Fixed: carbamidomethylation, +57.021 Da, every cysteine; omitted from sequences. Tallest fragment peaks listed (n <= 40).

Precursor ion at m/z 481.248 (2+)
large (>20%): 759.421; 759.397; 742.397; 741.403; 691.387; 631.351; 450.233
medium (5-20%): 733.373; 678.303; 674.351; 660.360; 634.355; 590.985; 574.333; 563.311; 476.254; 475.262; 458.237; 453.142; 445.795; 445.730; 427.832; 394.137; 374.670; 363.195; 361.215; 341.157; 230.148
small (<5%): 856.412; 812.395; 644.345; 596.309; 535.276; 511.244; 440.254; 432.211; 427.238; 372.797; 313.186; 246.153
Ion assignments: 361.215 = y3, 445.730 = y8++, 458.237 = y4-NH3, 475.262 = y4, 574.333 = y5, 631.351 = y6, 741.403 = y7-H2O, 742.397 = y7-NH3, 759.421 = y7
Best candidate: AMQGVNSVR [0.99]
Molecular formula: C38H68N14O13S
Bonds covered: 6 of 8
Organism: Caulobacter vibrioides
Order taken from the database: S7-R9

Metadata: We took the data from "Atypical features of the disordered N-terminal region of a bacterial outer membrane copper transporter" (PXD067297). Sample: Caulobacter vibrioides NA1000. Conditions of this sample: strain: NA1000; medium: PYE. Proteins were proteolysed with trypsin. Instrument: timsTOF Pro.